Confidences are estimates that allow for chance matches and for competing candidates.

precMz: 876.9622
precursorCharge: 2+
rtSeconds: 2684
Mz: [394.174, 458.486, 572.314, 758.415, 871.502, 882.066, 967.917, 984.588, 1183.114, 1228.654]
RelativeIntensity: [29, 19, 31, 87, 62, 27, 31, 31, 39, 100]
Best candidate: FYTLEDLLSVSNPVR, high, 90%
PTMs: none; Monoisotopic mass: 1751.9094 Da; Error: +0.3 ppm; Explained intensity: 74%; Bond coverage: 5 of 14
Assignments: 572.314 y5; 758.415 y7; 871.502 y8; 984.588 y9; 1228.654 y11; 394.174 b3-H2O

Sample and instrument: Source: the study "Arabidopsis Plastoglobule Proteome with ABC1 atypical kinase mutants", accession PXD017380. The sample derives from Arabidopsis thaliana. Experimental condition: strain: Col-0; time: 2.5 weeks growth; medium: soil, 16 hour photoperiod. Proteins were digested with trypsin. Acquisition was done on Q Exactive.